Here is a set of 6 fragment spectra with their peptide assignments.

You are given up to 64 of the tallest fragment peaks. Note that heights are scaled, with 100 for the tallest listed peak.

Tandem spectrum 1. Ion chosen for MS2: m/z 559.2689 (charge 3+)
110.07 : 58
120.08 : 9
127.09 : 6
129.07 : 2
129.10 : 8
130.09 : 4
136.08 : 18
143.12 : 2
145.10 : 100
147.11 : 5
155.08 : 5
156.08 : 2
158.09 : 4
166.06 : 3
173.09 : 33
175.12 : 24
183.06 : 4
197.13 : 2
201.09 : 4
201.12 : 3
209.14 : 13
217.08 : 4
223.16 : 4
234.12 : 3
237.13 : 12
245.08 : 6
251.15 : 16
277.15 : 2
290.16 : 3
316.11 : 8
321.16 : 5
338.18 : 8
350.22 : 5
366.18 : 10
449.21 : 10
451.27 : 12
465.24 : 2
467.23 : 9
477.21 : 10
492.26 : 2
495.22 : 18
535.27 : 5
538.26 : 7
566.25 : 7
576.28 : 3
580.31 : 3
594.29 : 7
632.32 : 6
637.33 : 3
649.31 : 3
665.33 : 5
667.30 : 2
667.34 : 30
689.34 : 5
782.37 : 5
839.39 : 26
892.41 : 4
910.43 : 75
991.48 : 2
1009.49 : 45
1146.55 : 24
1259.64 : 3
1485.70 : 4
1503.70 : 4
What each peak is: 175.12: y1 +R; 338.18: y2 +Y; 451.27: y3 +L; 580.31: y4 +E; 667.34: y5 +S; 782.37: y6 +D; 839.39: y7 +G; 910.43: y8 +A; 1009.49: y9 +V; 1146.55: y10 +H; 1259.64: y11 +L; 1503.70: y13 +ED; 173.09: b2 +TA; 667.30: b6; 158.09: y1-NH3; 321.16: y2-NH3; 892.41: y8-H2O; 991.48: y9-H2O; 1485.70: y13-H2O; 155.08: b2-H2O; 145.10: a2; 129.07: int. AG; 201.09: int. AE; 209.14: int. HV-CO; 217.08: int. SE; 223.16: int. LH-CO; 237.13: int. HV; 245.08: int. ED; 251.15: int. LH; 316.11: int. AED; 350.22: int. LHV; 366.18: int. DLH; 465.24: int. DLHV; 495.22: int. EDLH; 110.07: imm. H; 136.08: imm. Y
Ranked matches:
#1 TAEDLHVAGDSELYR (confidence 0.99)
Modifications: none

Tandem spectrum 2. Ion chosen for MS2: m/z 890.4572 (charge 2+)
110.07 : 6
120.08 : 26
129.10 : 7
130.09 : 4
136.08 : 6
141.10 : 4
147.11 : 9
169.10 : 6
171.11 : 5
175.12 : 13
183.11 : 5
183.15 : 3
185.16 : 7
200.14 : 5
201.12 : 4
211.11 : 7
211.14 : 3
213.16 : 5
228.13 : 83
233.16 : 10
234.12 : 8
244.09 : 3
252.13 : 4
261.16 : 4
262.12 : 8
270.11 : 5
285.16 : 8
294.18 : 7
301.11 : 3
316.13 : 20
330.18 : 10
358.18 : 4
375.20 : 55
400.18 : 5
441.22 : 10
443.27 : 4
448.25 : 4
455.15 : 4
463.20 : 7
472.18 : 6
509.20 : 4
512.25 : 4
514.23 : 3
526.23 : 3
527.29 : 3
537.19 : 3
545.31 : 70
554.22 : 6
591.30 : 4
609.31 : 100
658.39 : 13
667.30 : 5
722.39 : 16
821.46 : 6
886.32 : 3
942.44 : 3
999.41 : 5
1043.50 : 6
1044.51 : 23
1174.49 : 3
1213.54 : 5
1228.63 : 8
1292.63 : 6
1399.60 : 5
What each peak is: 147.11: y1 +K; 294.18: y2 +F; 441.22: y3 +M(ox); 512.25: y4 +A; 609.31: y5 +P; 722.39: y6 +I; 821.46: y7 +V; 1292.63: y12; 228.13: b2 +IN; 375.20: b3 +F; 545.31: b5 +IG; 129.10: y1-H2O; 130.09: y1-NH3; 448.25: y4-CH4SO; 658.39: y6-CH4SO; 1228.63: y12-CH4SO; 211.11: b2-NH3; 358.18: b3-NH3; 527.29: b5-H2O; 942.44: b9-NH3; 200.14: a2; 141.10: int. PA-CO; 169.10: int. PA; 171.11: int. IG; 183.15: int. IP-CO; 185.16: int. VI-CO; 211.14: int. IP; 213.16: int. VI; 233.16: int. FI-CO; 234.12: int. NF-CO; 261.16: int. FI; 262.12: int. NF; 285.16: int. IGN; 301.11: int. DNA; 316.13: int. PAM(ox); 463.20: int. PAM(ox)F; 120.08: imm. F
Ranked matches:
#1 INFIGNDNAVIPAM(ox)FK (confidence 0.99)
Modifications: oxidation on M14

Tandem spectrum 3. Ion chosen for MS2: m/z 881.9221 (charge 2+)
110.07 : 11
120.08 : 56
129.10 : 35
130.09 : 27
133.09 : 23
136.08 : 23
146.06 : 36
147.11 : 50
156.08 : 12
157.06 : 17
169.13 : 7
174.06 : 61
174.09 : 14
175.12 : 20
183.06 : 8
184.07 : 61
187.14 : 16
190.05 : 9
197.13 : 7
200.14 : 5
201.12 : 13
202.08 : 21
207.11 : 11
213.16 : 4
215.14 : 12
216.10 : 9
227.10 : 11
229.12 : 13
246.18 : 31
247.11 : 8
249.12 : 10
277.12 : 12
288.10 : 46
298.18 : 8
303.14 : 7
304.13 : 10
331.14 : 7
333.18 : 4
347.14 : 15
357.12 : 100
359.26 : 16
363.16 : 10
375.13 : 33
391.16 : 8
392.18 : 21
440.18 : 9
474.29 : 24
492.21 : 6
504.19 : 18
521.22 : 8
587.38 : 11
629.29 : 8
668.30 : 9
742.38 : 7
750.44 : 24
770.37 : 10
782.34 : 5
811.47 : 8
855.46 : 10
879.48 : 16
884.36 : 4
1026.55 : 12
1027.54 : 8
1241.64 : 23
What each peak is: 147.11: y1 +K; 246.18: y2 +V; 359.26: y3 +I; 474.29: y4 +D; 587.38: y5 +L; 750.44: y6 +Y; 879.48: y7 +E; 1026.55: y8 +F; 1241.64: y10 +TN; 174.06: b1 +(ac)-M; 288.10: b2 +N; 375.13: b3 +S; 884.36: b7; 129.10: y1-H2O; 130.09: y1-NH3; 357.12: b3-H2O; 504.19: b4-H2O; 146.06: a1; 347.14: a3; 174.09: int. NS-CO; 184.07: int. NS-H2O; 201.12: int. LD-CO; 202.08: int. NS; 213.16: int. IV; 216.10: int. TN; 229.12: int. LD; 249.12: int. FT; 277.12: int. FE; 363.16: int. FTN; 392.18: int. YLD; 440.18: int. FEY; 492.21: int. TNFE; 521.22: int. EYLD; 120.08: imm. F; 136.08: imm. Y
Ranked matches:
#1 (ac)-MNSFTNFEYLDIVK (confidence 0.99)
Modifications: acetylation on the N-terminus | Species: Spodoptera frugiperda

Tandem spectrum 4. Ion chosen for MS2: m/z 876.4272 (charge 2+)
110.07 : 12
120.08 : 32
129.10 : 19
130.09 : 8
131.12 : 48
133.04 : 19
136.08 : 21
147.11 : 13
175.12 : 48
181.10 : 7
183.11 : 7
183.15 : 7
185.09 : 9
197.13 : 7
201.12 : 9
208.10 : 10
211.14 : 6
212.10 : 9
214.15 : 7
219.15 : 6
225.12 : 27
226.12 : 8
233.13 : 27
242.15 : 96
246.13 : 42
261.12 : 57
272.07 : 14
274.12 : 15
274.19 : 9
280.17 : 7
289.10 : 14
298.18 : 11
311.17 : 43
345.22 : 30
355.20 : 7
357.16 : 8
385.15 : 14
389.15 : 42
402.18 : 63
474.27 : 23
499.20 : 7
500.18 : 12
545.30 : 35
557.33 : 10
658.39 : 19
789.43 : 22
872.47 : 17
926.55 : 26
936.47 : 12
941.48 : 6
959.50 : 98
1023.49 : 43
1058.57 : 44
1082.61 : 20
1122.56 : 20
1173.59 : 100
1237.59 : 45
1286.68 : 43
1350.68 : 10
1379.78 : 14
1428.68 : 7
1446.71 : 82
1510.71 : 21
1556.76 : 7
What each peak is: 175.12: y1 +R; 274.19: y2 +V; 345.22: y3 +A; 474.27: y4 +E; 545.30: y5 +A; 658.39: y6 +L; 789.43: y7 +M; 936.47: y8 +M(ox); 1023.49: y9 +S; 1122.56: y10 +V; 1237.59: y11 +D; 1350.68: y12 +I; 1510.71: y13 +C(cam); 242.15: b2 +IQ; 402.18: b3 +C(cam); 872.47: y8-CH4SO; 959.50: y9-CH4SO; 1058.57: y10-CH4SO; 1173.59: y11-CH4SO; 1286.68: y12-CH4SO; 1446.71: y13-CH4SO; 225.12: b2-NH3; 385.15: b3-NH3; 214.15: a2; 389.15: int. C(cam)ID; 133.04: imm. C(cam)
Ranked matches:
#1 IQC(cam)IDVSM(ox)MLAEAVR (confidence 0.95)
Modifications: carbamidomethylation on C3 and oxidation on M8

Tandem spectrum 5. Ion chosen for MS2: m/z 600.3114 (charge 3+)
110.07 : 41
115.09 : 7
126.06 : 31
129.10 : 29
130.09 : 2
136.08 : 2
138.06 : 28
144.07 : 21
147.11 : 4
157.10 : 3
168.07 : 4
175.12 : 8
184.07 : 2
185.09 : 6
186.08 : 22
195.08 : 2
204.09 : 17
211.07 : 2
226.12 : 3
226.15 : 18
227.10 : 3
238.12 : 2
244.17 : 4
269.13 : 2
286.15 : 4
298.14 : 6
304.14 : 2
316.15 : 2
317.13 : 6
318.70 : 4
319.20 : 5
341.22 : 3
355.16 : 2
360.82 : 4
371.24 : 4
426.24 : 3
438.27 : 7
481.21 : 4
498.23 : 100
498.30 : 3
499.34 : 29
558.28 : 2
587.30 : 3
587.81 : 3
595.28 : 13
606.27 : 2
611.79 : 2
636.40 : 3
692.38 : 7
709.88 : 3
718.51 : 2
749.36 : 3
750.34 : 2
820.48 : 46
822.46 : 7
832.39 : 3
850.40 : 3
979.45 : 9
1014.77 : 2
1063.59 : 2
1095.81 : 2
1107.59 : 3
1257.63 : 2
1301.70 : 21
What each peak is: 147.11: y1 +K; 499.34: y4 +PVR; 636.40: y5 +H; 318.70: y5++; 820.48: y7 +PS; 1107.59: y10 +GTE; 1301.70: y12 +PP; 286.15: b2 +RE; 498.23: b4 +PD; 595.28: b5 +P; 298.14: b5++; 749.36: b7 +PG; 850.40: b8 +T; 979.45: b9 +E; 129.10: y1-H2O; 130.09: y1-NH3; 269.13: b2-NH3; 832.39: b8-H2O; 157.10: int. PS-CO; 185.09: int. PS; 227.10: int. EP; 110.07: imm. H
Ranked matches:
#1 REPDPPGTEPSHPVRK (confidence 0.99)
Modifications: none

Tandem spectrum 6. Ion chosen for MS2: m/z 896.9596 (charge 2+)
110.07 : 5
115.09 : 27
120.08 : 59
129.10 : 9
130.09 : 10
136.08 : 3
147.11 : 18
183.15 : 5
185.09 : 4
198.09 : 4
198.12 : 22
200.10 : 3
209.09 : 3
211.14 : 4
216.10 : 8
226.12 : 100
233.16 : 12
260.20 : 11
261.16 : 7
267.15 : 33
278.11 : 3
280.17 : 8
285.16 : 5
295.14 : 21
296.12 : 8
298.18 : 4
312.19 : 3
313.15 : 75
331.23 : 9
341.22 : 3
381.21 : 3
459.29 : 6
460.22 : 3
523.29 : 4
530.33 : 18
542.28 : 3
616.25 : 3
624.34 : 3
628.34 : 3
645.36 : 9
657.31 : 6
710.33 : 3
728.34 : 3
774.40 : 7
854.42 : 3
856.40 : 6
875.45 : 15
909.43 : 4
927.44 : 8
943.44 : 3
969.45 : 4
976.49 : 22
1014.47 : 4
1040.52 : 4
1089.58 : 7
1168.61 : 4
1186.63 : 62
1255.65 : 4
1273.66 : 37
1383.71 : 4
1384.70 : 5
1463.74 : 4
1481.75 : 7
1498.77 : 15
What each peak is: 147.11: y1 +K; 260.20: y2 +I; 331.23: y3 +A; 459.29: y4 +Q; 530.33: y5 +A; 645.36: y6 +D; 774.40: y7 +E; 875.45: y8 +T; 976.49: y9 +T; 1089.58: y10 +L; 1186.63: y11 +P; 1273.66: y12 +S; 1498.77: y14 +PQ; 295.14: b2 +FF; 129.10: y1-H2O; 130.09: y1-NH3; 1255.65: y12-H2O; 1383.71: y13-H2O; 1384.70: y13-NH3; 1481.75: y14-NH3; 267.15: a2; 183.15: int. PL-CO; 185.09: int. SP; 198.09: int. QS-H2O; 198.12: int. PQ-CO; 200.10: int. AQ; 211.14: int. PL; 216.10: int. QS; 226.12: int. PQ; 280.17: int. SPL-H2O; 298.18: int. SPL; 312.19: int. PLT; 313.15: int. PQS; 460.22: int. FPQS; 523.29: int. PQSPL; 542.28: int. PLTTE; 624.34: int. PQSPLT; 657.31: int. PLTTED; 120.08: imm. F
Ranked matches:
#1 FFPQSPLTTEDAQAIK (confidence 0.99)
Modifications: none | Species: Spodoptera frugiperda

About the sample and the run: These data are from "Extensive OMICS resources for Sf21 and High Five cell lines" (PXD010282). Species in the dataset: Spodoptera frugiperda and Trichoplusia ni. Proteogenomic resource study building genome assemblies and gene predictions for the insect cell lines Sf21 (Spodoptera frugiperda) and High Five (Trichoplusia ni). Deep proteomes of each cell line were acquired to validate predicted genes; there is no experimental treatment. Cleaved with trypsin. Fragments with a clear isotope pattern were recalculated as singly charged ions.